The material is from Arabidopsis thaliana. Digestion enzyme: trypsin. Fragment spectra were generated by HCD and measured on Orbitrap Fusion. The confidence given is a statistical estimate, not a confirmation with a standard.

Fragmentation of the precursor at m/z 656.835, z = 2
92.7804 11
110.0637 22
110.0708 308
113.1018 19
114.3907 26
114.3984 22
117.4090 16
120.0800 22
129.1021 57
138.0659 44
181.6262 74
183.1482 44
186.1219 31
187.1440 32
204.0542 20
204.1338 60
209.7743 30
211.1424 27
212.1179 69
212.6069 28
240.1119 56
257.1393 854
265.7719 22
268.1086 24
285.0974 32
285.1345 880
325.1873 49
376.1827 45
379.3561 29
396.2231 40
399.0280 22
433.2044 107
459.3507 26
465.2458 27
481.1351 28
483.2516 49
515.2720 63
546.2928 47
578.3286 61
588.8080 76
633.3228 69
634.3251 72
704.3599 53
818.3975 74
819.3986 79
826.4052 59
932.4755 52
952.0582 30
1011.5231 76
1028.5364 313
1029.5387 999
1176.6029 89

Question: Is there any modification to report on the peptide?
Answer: No.

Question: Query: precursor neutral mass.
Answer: With 1.00728 as the proton mass, (m/z − 1.00728) × 2 = 1311.655 Da.

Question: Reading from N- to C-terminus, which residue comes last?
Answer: That is lysine (K).

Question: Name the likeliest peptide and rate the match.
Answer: HFPINASIGGDGK - 99%

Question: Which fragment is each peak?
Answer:
immonium H 110.0708
immonium F 120.0800
y1-H2O 129.1021
int PI-CO 183.1482
y2-H2O 186.1219
y2 204.1338
int PI 211.1424
a2 257.1393
b2 285.1345
int PIN 325.1873
y4 376.1827
int PINA 396.2231
y5 433.2044
y6 546.2928
y7 633.3228
y8 704.3599
y9 818.3975
y11-NH3 1011.5231
y11 1028.5364